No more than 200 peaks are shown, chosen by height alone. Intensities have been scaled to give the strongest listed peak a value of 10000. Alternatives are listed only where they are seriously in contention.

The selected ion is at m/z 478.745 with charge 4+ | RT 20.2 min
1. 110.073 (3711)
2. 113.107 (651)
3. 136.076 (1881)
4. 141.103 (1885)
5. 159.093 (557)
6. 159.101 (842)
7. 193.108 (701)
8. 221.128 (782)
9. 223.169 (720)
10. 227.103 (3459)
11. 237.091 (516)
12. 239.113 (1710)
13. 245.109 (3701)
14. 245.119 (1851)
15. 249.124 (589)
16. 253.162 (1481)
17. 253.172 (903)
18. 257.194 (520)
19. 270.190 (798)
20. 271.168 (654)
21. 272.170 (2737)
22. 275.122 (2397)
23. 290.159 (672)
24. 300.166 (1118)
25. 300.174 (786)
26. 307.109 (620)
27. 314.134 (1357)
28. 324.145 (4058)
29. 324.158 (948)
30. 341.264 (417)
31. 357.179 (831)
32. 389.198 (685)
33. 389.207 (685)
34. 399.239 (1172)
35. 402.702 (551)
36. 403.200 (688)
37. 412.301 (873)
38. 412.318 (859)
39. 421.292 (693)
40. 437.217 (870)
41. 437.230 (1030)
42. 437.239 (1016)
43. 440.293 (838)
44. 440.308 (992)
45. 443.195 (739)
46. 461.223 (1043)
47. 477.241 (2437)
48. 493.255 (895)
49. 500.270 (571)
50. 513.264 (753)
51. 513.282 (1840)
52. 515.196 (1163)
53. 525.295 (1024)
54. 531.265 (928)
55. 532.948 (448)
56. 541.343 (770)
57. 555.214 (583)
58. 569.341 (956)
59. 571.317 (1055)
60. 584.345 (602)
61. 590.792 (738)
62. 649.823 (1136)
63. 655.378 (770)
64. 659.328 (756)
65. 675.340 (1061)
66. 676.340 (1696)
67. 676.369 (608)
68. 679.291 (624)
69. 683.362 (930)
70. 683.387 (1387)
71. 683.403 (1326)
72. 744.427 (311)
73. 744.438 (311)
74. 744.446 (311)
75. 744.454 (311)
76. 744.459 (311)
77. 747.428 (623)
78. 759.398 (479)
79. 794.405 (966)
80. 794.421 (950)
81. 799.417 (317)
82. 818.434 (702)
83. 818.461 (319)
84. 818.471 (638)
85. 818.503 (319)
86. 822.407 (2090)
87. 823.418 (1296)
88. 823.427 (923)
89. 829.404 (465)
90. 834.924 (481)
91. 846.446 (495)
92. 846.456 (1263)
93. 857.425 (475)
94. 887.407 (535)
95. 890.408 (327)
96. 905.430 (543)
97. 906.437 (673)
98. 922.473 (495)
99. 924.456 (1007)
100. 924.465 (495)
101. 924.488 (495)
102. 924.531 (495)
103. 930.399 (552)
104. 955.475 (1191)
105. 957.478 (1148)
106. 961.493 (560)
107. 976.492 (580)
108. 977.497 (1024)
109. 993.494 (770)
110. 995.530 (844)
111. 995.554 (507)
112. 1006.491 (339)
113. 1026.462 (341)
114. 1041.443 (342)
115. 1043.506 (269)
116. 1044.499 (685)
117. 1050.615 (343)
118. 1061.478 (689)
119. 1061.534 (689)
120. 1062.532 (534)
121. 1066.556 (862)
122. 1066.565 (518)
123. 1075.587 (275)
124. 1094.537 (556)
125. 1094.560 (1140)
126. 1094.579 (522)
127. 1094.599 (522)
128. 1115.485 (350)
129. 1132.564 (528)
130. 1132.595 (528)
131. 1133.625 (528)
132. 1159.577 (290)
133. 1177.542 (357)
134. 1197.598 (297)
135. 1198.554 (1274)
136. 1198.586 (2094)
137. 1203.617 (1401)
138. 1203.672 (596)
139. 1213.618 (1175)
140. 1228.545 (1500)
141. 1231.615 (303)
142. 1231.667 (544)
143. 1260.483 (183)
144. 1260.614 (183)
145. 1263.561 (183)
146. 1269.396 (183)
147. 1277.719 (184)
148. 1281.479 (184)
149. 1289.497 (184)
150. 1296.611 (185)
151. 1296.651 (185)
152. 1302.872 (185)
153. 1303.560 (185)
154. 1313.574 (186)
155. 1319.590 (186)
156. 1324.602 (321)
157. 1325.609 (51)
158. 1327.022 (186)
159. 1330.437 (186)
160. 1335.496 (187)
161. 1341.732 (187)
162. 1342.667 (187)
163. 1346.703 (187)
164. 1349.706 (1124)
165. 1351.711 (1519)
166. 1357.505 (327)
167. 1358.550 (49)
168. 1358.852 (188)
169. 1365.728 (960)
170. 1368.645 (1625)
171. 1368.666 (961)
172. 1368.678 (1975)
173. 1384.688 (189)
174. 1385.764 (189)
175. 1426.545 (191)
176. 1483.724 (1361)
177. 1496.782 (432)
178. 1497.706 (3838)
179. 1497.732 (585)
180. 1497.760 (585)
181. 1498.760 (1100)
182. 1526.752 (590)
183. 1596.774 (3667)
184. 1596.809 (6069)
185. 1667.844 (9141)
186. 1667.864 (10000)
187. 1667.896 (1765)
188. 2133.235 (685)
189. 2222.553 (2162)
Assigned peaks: 110.073 is H immonium; 136.076 is Y immonium; 159.093 is W immonium; 227.103 is y2-H2O; 245.109 is y2; 272.170 is a2; 300.174 is b2; 357.179 is int NEL; 399.239 is int ELR; 402.702 is b6-H2O^2; 437.230 is b3; 440.293 is int LRVA; 493.255 is b7^2; 513.282 is int NELR; 532.948 is b12^3; 571.317 is y5; 675.340 is b5; 794.405 is a6; 822.407 is b6; 823.418 is b6 iso1; 1228.545 is b9; 1324.602 is b10-NH3; 1325.609 is b10-NH3 iso1; 1497.706 is b11; 1596.809 is b12; 1667.844 is b13
Rank 1: IWHHTFYNELRVAPE
Reliability: 99%
Molecular formula: C90H126N24O23
Explained intensity: 28%
Backbone bonds with an ion: 10 of 14
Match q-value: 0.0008
Residues whose order the peaks leave open: I1-W2, H4-T5, N8-E9, P14-E15

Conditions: The analysed material came from Homo sapiens. Recorded for this sample: run type: fraction series; strain: IHW09100; material: HLA-homozygous B lymphoblastoid cells; medium: RPMI with 15% fetal bovine serum and sodium pyruvate; extract: HLA-DQ-bound peptides (SPVL3 antibody affinity eluate); fraction: RP-HPLC fraction 21. Enzyme field: none; sample not digested. MS used: TripleTOF 5600.